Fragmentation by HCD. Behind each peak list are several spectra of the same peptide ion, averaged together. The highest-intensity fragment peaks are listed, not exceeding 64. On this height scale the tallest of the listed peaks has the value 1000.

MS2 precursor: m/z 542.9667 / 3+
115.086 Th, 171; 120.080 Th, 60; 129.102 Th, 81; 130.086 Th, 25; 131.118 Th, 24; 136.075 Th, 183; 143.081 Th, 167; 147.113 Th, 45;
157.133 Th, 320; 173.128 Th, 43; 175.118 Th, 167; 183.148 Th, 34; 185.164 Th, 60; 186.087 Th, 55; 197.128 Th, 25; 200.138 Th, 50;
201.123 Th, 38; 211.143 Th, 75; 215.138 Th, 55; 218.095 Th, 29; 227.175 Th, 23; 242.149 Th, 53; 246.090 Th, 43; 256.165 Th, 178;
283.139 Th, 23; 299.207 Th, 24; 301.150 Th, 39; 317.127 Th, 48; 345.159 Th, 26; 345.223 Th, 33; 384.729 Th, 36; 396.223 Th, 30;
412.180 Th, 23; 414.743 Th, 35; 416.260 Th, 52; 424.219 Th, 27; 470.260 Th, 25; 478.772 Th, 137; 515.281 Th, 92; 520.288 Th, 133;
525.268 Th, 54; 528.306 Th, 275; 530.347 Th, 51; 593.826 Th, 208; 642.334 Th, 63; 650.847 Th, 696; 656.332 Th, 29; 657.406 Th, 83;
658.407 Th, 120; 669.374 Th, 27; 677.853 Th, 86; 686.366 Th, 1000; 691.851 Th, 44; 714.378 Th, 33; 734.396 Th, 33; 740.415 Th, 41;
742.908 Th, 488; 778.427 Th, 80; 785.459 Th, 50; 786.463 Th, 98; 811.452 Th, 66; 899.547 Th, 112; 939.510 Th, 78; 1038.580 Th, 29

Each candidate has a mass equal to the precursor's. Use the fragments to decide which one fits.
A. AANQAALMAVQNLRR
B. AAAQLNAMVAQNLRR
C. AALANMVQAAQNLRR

Best fit: C

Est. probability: 0.99
What each peak is: 115.09 is a2; 143.08 is b2; 175.12 is y1; 186.09 is AN internal; 218.10 is NM-CO internal; 246.09 is NM internal; 256.17 is b3; 317.13 is ANM internal; 345.16 is NMV internal; 414.74 is y7++; 424.22 is b5-NH3; 470.26 is y8-NH3++; 478.77 is y8++; 528.31 is y9++; 593.83 is y10++; 642.33 is y11-NH3++; 650.85 is y11++; 669.37 is y5-NH3; 677.85 is y12-NH3++; 686.37 is y12++; 734.40 is y13-NH3++; 740.42 is y6-NH3; 742.91 is y13++; 778.43 is y14++; 811.45 is y7-NH3; 939.51 is y8-NH3; 1038.58 is y9-NH3